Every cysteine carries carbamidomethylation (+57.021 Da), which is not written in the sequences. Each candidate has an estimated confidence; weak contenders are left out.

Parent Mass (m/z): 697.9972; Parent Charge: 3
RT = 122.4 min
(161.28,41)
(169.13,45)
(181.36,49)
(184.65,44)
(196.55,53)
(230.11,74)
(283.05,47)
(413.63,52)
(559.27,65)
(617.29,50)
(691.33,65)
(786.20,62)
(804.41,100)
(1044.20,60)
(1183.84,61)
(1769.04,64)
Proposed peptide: TQSELENVNCILNDVESK
Reliability: tentative, 60%
Neutral mass: 2090.970 Da
Matched peaks:
- b2, 230.11
- b5, 559.27
- y6, 691.33
- y7, 804.41

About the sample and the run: Source organism: Sparus aurata. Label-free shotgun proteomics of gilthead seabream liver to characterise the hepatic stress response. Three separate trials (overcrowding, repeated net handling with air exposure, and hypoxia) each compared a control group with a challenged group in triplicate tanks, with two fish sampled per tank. Sample conditions: material: liver; trial: overcrowding; time: 54 days. Cleaved with trypsin. Data acquired on Q Exactive.